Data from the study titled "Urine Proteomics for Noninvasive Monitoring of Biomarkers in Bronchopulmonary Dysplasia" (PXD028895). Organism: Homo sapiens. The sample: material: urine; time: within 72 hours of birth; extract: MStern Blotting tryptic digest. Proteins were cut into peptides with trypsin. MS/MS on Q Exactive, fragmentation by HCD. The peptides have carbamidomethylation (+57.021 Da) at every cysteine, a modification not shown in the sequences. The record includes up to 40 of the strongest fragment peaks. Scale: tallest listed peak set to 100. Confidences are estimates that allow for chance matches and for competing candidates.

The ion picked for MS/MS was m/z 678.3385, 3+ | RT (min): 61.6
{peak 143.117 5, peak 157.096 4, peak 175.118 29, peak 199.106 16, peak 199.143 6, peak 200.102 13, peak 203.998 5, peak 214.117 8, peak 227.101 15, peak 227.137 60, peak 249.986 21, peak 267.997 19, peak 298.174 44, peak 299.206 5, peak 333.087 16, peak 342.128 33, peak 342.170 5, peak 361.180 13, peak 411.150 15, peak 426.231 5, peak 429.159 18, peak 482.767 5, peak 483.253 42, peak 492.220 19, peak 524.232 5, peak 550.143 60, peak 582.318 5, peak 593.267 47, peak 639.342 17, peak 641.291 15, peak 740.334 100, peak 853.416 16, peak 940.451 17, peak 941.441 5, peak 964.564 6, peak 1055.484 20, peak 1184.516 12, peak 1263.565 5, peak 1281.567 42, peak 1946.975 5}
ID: (+27.99)-VVAQGVGIPEDSIFTMADR
Estimated confidence: fairly high, 90%
Mods: formylation on the N-terminus | Theoretical neutral mass: 2031.9935 Da | Mass error: +0.1 ppm | Matched intensity: 78% | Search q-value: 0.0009 | From protein: Protein AMBP (AMBP, P02760) | Position in protein: 167-185 | Protein's organism: Homo sapiens
Identified fragments:
int(GV)	157.096
y1	175.118
int(PE-CO)	199.106
a2	199.143
int(AQ)	200.102
int(GVG)	214.117
int(PE)	227.101
b2	227.137
b3	298.174
int(PED)	342.128
y3	361.180
b4	426.231
int(PEDS)	429.159
b5	483.253
y4	492.220
b6	582.318
y5	593.267
b7	639.342
y11²⁺	641.291
y6	740.334
y7	853.416
y8	940.451
y9	1055.484
y10	1184.516
y11-H2O	1263.565
y11	1281.567